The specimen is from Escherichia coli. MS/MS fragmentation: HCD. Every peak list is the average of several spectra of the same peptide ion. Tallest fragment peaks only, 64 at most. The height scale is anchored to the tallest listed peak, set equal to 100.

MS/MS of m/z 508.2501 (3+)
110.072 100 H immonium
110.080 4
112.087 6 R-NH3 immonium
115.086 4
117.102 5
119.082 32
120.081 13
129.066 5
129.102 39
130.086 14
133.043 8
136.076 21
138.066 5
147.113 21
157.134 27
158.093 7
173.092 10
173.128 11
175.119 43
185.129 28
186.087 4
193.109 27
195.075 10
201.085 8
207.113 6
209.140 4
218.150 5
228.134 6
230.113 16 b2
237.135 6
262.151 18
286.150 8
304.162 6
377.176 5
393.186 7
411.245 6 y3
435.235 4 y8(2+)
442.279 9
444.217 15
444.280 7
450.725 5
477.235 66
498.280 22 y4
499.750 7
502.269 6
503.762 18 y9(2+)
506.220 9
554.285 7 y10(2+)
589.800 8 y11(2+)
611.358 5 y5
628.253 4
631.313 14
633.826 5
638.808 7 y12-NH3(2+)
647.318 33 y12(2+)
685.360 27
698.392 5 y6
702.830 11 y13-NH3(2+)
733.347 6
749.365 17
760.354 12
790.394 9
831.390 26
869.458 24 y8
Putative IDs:
#1 TQDATHGNSLSHRV [99%]
Modifications: none | Molecular formula: C61H99N23O23 | Theoretical neutral mass: 1521.7284 Da | Intensity explained: 29% | Bond coverage: 9 of 13 | Order not fixed by the main ion series: T1-Q2, G7-N8, H12-V14